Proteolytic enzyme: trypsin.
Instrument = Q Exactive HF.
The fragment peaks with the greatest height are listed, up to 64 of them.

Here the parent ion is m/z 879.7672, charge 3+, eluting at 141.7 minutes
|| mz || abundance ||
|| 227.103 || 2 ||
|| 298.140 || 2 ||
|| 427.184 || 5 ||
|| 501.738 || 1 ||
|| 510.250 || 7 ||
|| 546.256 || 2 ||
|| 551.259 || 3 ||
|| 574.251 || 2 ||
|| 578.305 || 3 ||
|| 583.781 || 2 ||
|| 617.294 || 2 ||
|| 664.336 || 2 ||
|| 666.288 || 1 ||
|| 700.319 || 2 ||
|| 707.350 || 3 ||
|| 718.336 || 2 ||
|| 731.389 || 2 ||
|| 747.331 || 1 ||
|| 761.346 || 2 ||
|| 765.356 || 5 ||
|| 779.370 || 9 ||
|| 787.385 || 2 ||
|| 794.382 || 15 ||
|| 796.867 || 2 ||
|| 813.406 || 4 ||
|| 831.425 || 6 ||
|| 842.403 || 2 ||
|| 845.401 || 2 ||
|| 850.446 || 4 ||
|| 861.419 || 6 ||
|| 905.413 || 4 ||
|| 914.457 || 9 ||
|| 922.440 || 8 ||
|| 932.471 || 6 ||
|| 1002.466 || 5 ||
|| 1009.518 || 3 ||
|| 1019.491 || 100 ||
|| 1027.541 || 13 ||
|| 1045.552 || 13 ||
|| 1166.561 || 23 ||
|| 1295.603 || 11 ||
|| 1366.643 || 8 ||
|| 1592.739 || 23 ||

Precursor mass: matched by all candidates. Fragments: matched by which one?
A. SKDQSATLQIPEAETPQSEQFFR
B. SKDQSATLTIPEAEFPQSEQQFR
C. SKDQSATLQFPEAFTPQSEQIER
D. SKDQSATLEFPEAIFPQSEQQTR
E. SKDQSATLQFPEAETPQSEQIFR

B
Ion matches (b and y): 4 for A, 18 for B, 4 for C, 4 for D and 4 for E.

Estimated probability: 99%
Fragment matches:
- int PE, 227.103
- int PEA, 298.140
- int PEAE, 427.184
- y8-NH3^2+, 501.738
- y8^2+, 510.250
- b5, 546.256
- int PEAEF, 574.251
- y4, 578.305
- y9^2+, 583.781
- b6, 617.294
- y5, 707.350
- b7, 718.336
- y6, 794.382
- y13^2+, 796.867
- b8-H2O, 813.406
- b8, 831.425
- y7-NH3, 905.413
- b9-H2O, 914.457
- y7, 922.440
- b9, 932.471
- y8-NH3, 1002.466
- y8, 1019.491
- b10-H2O, 1027.541
- b10, 1045.552
- y9, 1166.561
- y10, 1295.603
- y11, 1366.643
- y13, 1592.739